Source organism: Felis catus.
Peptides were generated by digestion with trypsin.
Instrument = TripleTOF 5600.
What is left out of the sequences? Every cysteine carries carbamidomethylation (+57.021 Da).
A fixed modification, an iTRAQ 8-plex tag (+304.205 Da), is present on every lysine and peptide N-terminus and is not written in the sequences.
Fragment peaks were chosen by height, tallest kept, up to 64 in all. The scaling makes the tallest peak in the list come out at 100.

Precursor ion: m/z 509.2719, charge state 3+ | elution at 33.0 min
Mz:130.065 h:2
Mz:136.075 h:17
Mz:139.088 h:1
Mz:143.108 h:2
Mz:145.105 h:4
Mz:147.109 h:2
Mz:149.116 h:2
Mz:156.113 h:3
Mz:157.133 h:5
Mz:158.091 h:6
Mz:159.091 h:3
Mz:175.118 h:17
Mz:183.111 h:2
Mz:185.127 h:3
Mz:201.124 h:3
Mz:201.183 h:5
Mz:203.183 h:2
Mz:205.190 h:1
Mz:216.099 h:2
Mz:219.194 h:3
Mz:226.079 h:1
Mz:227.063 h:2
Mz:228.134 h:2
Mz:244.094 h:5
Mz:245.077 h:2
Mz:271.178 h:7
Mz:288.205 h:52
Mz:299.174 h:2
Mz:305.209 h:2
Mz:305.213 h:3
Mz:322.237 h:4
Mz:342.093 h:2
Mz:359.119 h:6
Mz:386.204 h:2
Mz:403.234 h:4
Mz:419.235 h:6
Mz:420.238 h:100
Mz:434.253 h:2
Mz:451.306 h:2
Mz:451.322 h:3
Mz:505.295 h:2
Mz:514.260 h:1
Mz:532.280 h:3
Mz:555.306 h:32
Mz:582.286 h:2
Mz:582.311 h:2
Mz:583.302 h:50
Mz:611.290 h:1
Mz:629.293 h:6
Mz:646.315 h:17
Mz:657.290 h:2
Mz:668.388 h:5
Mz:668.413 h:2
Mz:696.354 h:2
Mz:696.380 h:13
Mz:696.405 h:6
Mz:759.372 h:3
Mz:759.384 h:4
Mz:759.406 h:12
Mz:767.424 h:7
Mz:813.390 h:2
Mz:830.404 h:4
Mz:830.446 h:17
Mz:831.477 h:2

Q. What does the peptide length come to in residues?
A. Peptide length = 10 residues.

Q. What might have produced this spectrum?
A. DYIALNEDLR (99%)

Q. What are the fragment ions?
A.
136.075 imm(Y)
157.133 int. IA-CO
158.091 y1-NH3
175.118 y1
185.127 int. IA
216.099 int. NE-CO
228.134 int. LN
244.094 int. NE
245.077 int. ED
271.178 y2-NH3
288.205 y2
299.174 int. ALN
305.213 intact tag
359.119 int. NED
386.204 y3-NH3
403.234 y3
420.238 b1
514.260 y4-H2O
532.280 y4
555.306 a2
583.302 b2
629.293 y5-NH3
646.315 y5
668.388 a3
696.380 b3
759.406 y6
767.424 b4
830.446 y7

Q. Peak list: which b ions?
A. b1, b2, b3 and b4.

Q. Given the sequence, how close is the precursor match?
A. The theoretical m/z is 509.2770, which gives an error of -10.0 ppm.

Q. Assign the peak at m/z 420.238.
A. That peak, m/z 420.238, is b1: the first residue (D), charge 1+.

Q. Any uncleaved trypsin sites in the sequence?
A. The peptide contains none.